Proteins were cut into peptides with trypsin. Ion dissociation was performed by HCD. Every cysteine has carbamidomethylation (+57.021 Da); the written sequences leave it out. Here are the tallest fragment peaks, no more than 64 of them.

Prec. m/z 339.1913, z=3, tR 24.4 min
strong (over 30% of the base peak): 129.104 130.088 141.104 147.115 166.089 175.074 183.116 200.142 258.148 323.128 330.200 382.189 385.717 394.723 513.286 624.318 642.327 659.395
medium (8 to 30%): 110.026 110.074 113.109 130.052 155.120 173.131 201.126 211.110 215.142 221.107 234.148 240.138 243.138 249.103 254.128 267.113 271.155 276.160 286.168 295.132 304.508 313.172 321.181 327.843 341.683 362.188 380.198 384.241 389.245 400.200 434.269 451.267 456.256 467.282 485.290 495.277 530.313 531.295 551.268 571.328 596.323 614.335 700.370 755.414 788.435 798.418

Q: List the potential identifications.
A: NLENRLEK
How sure: near certain, 99%
Also possible: none

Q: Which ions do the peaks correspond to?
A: {"y1-H2O": 129.104, "a2": 200.142, "y1": 147.115, "y1-NH3": 130.088, "y5++": 330.200, "y6++": 394.723, "int LENR": 513.286, "y6-H2O++": 385.717, "y2-H2O": 258.148, "y5": 659.395, "int ENR-H2O": 382.189, "b2-NH3": 211.110, "y7++": 451.267, "y6": 788.435, "int ENR": 400.200, "y3": 389.245, "y2": 276.160, "int NRL": 384.241}

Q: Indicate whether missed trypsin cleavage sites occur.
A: After R5; 1 in total.

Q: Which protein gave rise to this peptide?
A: Outer dynein arm-docking complex subunit 3 (ODAD3, A5D8V7), residues 208 to 215.